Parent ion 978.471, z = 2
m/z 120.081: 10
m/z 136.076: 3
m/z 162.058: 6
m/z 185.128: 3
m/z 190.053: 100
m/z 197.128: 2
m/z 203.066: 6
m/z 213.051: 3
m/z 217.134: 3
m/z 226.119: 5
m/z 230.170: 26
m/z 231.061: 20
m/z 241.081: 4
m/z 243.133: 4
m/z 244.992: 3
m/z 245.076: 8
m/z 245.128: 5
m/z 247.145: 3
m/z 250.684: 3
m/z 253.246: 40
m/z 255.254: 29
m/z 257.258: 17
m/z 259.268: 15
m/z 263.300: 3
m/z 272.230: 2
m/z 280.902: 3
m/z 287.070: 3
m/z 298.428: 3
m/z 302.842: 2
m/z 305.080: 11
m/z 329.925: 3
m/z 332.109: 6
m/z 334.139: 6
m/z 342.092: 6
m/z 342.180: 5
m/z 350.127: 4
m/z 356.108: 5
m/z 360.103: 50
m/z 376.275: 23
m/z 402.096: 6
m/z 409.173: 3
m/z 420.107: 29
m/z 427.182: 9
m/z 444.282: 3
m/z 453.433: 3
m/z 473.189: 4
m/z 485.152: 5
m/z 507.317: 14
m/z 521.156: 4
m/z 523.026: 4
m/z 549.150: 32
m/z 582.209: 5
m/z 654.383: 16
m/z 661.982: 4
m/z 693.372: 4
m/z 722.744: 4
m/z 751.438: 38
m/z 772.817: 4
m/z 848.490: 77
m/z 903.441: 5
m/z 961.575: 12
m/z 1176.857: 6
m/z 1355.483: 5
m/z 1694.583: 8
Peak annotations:
Imm-F: 120.081
a1: 162.058
IA internal: 185.128
b1: 190.053
DD-28 internal: 203.066
PF-28 internal: 217.134
intact tag: 230.170
DD internal: 231.061
b2-64: 241.081
EI internal: 243.133
DE internal: 245.076
PF internal: 245.128
b2-18: 287.070
b2: 305.080
AFD internal: 334.139
DDE-18 internal: 342.092
PPF internal: 342.180
b3-64: 356.108
DDE internal: 360.103
y1: 376.275
b3-18: 402.096
b3: 420.107
DDEI internal: 473.189
b4-64: 485.152
y2: 507.317
a4: 521.156
b4: 549.150
y3: 654.383
y4: 751.438
y5: 848.490
y6: 961.575
Potential peptides:
- [Acetyl]-M[Oxidation]DDEIAFDLPPFMK[TMT6plex] (confidence 99%)
Modified residues: acetylation on the N-terminus, oxidation on M1 and a TMT 6/10/11-plex tag on K14; Molecular formula: C86[13C]4H135N16[15N]O27S2; Theoretical neutral mass: 1954.9259 Da; Bond coverage: 10 of 13; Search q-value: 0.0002; Protein's organism: Pisum sativum; Precursor neutral mass: 1954.927 Da; Order taken from the database: I5-D8

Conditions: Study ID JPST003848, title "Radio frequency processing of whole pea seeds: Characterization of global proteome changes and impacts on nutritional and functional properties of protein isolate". Biological source: Lathyrus oleraceus subsp. oleraceus. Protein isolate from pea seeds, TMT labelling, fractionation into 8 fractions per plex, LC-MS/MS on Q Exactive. Conditions of this sample: material: seed protein isolate. The proteins had been digested by trypsin. Instrument = Q Exactive.